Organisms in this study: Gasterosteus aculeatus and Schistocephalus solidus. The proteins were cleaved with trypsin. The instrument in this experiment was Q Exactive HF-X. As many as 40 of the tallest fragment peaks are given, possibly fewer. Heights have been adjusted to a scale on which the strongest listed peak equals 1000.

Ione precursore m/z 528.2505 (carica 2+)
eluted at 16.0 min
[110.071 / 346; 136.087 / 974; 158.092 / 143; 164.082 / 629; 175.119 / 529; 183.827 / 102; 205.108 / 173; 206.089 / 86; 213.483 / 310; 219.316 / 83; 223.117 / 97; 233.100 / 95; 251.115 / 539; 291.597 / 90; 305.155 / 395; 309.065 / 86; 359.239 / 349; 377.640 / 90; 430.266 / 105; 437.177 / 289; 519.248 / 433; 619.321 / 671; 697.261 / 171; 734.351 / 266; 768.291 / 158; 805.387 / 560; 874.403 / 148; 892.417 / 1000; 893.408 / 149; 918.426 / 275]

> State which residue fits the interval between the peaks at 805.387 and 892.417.
Gap of 87.030 observed, consistent with residue mass 87.032 for serine (S).

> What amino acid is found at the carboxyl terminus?
It is arginine (R).

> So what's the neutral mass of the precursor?
Using (m/z − 1.00728) × 2, the mass is 1054.486 Da.

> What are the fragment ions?
m/z 175.119: y1
m/z 359.239: y3
m/z 619.321: y5
m/z 734.351: y6
m/z 805.387: y7
m/z 892.417: y8
m/z 164.082: b1
m/z 251.115: b2
m/z 437.177: b4
m/z 697.261: b6
m/z 768.291: b7
m/z 158.092: y1-NH3
m/z 874.403: y8-H2O
m/z 233.100: b2-H2O
m/z 136.087: a1
m/z 223.117: a2
m/z 519.248: p-H2O^2
m/z 110.071: Imm-H

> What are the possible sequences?
(+26)-HSADMEALR
Probability correct: 85%

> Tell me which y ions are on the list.
y1, y3, y5, y6, y7 and y8.

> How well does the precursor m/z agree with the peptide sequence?
Calculation gives m/z 528.2506, hence an error of -0.1 ppm.

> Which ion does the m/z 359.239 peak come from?
The identity of the m/z 359.239 peak is y3: the last 3 residues (ALR), charge 1+.